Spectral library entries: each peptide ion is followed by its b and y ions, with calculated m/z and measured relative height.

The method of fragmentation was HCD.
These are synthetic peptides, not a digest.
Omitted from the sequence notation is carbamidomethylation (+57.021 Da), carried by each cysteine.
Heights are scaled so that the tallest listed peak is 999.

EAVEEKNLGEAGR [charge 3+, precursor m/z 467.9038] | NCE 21
201.087	140	b2+
232.140	80	y2+
245.124	80	y5++
300.155	50	b3+
301.666	90	y6++
303.178	360	y3+
422.735	220	y8++
429.198	10	b4+
432.220	350	y4+
487.257	440	y9++
489.242	999	y5+
551.778	859	y10++
601.312	609	y11++
602.326	130	y6+
636.831	90	y12++
716.369	50	y7+
800.378	60	b7+

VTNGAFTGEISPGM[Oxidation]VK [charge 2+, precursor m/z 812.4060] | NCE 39
147.113	89	y1+
201.123	194	b2+
246.181	119	y2+
315.166	15	b3+
372.188	134	b4+
393.217	104	y3+
443.225	60	b5+
450.238	89	y4+
547.291	999	y5+
634.323	403	y6+
747.407	104	y7+
876.450	30	y8+
933.471	149	y9+
1034.519	104	y10+
1181.587	60	y11+

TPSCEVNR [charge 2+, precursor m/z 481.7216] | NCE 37
175.119	110	y1+
199.108	110	b2+
286.140	20	b3+
289.162	70	y2+
339.155	20	y5++
388.230	170	y3+
431.198	240	y7++
517.273	210	y4+
677.304	380	y5+
764.336	999	y6+
861.388	110	y7+

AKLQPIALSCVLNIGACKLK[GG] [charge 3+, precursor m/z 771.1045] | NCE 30
200.139	140	b2+
261.156	150	y1+
313.223	30	b3+
361.732	10	b7++
374.240	80	y2+
395.716	10	y6++
418.274	50	b8++
441.282	130	b4+
452.258	40	y7++
461.790	20	b9++
502.335	80	y3+
509.279	20	y8++
541.805	50	b10++
565.821	20	y9++
591.339	80	b11++
647.881	60	b12++
651.419	70	b6+
662.365	150	y4+
704.903	70	b13++
722.456	90	b7+
733.403	170	y5+
761.445	110	b14++
790.424	999	y6+
825.474	10	b16++
835.540	110	b8+
903.508	220	y7+
922.572	50	b9+
936.016	60	y16++
969.537	20	b18++
1017.551	280	y8+
1026.079	20	b19++
1082.603	130	b10+
1130.635	100	y9+
1181.671	150	b11+
1229.703	10	y10+
1294.755	50	b12+
1408.798	50	b13+

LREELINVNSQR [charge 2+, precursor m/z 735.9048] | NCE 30
175.119	999	y1+
270.192	200	b2+
303.178	114	y2+
399.235	171	b3+
504.252	171	y4+
528.278	571	b4+
603.321	143	y5+
641.362	200	b5+
679.363	143	y11++
717.364	913	y6+
754.446	542	b6+
830.448	771	y7+
868.489	457	b7+
943.532	942	y8+
967.557	599	b8+
1072.575	542	y9+
1081.600	228	b9+
1201.617	942	y10+
1296.691	571	b11+

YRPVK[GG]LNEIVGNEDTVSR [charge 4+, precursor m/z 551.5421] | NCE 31
175.119	250	y1+
231.637	80	y4++
262.151	809	y2+
320.172	280	b2+
361.219	779	y3+
379.719	120	b5++
436.261	70	b6++
462.267	999	y4+
516.293	240	b4+
557.804	509	b8++
563.292	80	y14+++
577.294	659	y5+
614.346	390	b9++
663.880	250	b10++
692.391	200	b11++
706.337	180	y6+
749.412	160	b12++
758.431	170	b5+
877.401	90	y8+
1114.600	100	b8+
1227.684	80	b9+

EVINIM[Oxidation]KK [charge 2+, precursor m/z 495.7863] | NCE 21
229.118	599	b2+
381.731	799	y6++
431.265	200	y7++
649.370	599	y5+
762.454	999	y6+

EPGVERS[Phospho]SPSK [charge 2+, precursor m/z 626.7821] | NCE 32
147.113	579	y1+
234.145	230	y2+
331.198	659	y3+
418.230	320	y4+
562.261	999	y10++
741.329	120	y6+
1026.462	200	y9+

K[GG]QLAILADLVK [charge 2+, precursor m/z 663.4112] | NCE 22
147.113	120	y1+
246.181	70	y2+
359.265	130	y3+
371.204	450	b2+
474.292	90	y4+
484.288	380	b3+
540.824	90	b9++
545.329	110	y5+
555.325	220	b4+
590.358	80	b10++
658.413	350	y6+
668.409	290	b5+
771.497	200	y7+
781.493	130	b6+
842.535	490	y8+
852.530	110	b7+
955.619	999	y9+
967.557	160	b8+
1080.641	120	b9+
1083.677	80	y10+
1179.710	130	b10+

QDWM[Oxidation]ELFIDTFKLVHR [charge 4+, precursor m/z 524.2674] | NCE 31
175.119	130	y1+
312.178	90	y2+
400.250	40	y6++
411.246	100	y3+
430.172	20	b3+
450.774	190	y7++
508.288	460	y8++
524.330	390	y4+
564.830	669	y9++
577.208	140	b4+
638.364	999	y10++
652.425	130	y5+
694.906	120	y11++
706.250	340	b5+
799.494	110	y6+
819.334	70	b6+
900.541	90	y7+
1015.568	200	y8+